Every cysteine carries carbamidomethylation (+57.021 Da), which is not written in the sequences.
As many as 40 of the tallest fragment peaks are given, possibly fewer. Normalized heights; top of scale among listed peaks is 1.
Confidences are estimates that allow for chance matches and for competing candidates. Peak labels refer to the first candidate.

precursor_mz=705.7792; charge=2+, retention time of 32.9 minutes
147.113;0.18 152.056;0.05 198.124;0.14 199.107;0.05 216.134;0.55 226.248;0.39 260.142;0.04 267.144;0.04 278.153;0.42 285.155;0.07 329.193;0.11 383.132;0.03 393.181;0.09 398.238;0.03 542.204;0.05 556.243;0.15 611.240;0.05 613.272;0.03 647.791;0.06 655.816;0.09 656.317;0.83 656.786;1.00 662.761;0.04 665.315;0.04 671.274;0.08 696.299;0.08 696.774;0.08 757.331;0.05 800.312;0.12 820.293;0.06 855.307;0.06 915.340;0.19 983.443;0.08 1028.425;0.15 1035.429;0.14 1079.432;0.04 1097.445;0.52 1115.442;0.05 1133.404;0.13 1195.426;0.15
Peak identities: y1 at 147.113, y2 at 278.153, y3 at 393.181, y4 at 556.243, y5 at 671.274, y6 at 800.312, y7 at 915.340, y8 at 1028.425, y9 at 1195.426, b2 at 216.134, b3 at 383.132, b5 at 611.240, b7 at 855.307, b9 at 1133.404, y2-H2O at 260.142, y9-H3PO4 at 1097.445, y10-H3PO4++ at 613.272, b2-H2O at 198.124, b2-NH3 at 199.107, b3-H3PO4 at 285.155, b4-H3PO4 at 398.238, b7-H3PO4 at 757.331, b9-H3PO4 at 1035.429, p-H3PO4++ at 656.786, p-H2O++ at 696.774
Candidate: SKS[+79.9663]LDEDYDMK (prob. 0.99)
PTMs: phosphorylation on S3 | Elemental formula: C55H88N13O26PS | Precursor mass error: +1.2 ppm | Explained intensity: 69% | Observed mass: 1409.544 Da

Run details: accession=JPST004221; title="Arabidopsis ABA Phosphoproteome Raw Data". The origin of the sample is Arabidopsis thaliana. The study tracks how the Arabidopsis phosphoproteome responds to abscisic acid over time in shoots and roots. Two-week-old wild-type Col-0 seedlings were treated with 50 µM ABA for 0, 15, 30 and 90 min, with three independent biological replicates per condition. Sample details: strain: Col-0; genotype: wild type; material: root; treatment: abscisic acid (ABA); dose: 50 µM; time: 0 min; extract: phosphopeptide enrichment (HAMMOC). Enzymatic digestion was performed using trypsin. The spectra come from Q Exactive, and fragmentation was by HCD.